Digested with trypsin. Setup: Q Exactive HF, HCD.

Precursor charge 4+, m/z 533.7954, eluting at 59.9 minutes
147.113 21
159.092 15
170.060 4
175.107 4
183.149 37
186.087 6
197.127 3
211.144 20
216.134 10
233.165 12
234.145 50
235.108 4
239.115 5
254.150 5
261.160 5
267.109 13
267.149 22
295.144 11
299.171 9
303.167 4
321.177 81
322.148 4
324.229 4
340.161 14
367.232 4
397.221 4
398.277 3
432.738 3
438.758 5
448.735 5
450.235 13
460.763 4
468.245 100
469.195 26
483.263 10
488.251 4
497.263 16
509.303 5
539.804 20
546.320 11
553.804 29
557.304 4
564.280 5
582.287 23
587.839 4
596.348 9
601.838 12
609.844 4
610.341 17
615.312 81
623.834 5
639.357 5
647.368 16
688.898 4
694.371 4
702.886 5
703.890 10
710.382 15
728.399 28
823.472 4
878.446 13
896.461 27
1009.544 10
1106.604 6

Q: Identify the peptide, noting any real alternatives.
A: TTHELKWPILGQLFFSSK
Chance of being right: 0.99
Alternative assignments: none found

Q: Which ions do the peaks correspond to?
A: 147.113 (y1+) | 234.145 (y2+) | 321.177 (y3+) | 468.245 (y4+) | 615.312 (y5+) | 728.399 (y6+) | 340.161 (b3+) | 235.108 (b4++) | 582.287 (b5+) | 710.382 (b6+) | 896.461 (b7+) | 448.735 (b7++) | 497.263 (b8++) | 1106.604 (b9+) | 553.804 (b9++) | 610.341 (b10++) | 702.886 (b12++) | 216.134 (y2-H2O+) | 303.167 (y3-H2O+) | 450.235 (y4-H2O+) | 1009.544 (y9-NH3+) | 609.844 (y11-H2O++) | 823.472 (y14-H2O++) | 322.148 (b3-H2O+) | 564.280 (b5-H2O+) | 878.446 (b7-H2O+) | 488.251 (b8-H2O++) | 601.838 (b10-NH3++) | 694.371 (b12-NH3++) | 175.107 (a2+) | 183.149 (int PI-CO) | 186.087 (int GQ) | 211.144 (int PI) | 233.165 (int LF-CO) | 239.115 (int TH) | 261.160 (int LF) | 267.109 (int HE) | 267.149 (int FF-CO) | 295.144 (int FF) | 299.171 (int LGQ) | 324.229 (int PIL) | 397.221 (int WPI) | 159.092 (immonium W)

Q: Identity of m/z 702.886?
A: m/z 702.886, ion b12++, the first 12 residues (TTHELKWPILGQ), charge 2+.

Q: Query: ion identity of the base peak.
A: m/z: 468.245 | Ion: y4+ | Description: the last 4 residues (FSSK), charge 1+

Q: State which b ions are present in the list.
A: b3, b4, b5, b6, b7, b8, b9, b10 and b12.